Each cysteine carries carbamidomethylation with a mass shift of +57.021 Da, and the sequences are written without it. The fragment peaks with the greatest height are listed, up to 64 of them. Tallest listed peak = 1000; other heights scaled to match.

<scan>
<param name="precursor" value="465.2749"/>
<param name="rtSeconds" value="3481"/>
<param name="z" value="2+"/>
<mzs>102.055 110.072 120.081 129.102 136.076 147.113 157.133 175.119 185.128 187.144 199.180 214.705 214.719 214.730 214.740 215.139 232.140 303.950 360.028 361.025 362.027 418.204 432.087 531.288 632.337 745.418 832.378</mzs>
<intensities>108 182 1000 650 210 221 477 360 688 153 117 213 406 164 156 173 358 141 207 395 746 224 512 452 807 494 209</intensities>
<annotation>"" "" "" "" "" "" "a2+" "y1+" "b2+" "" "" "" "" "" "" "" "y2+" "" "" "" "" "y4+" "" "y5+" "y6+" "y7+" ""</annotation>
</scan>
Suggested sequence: ALLTLADGR [0.99]
Mods: none; Theoretical neutral mass: 928.5342 Da; Precursor error: +1.1 ppm; Cleavages seen: 6 of 8; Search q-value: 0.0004; Species: Mus musculus

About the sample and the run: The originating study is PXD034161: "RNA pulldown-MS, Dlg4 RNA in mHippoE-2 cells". This sample is of Mus musculus origin. Experimental condition: strain: mHippoE-2; material: hippocampal cell line lysate; extract: RNA pulldown, streptavidin-agarose, biotin elution. Protein cleavage by trypsin. The experiment used Q Exactive HF as its mass spectrometer.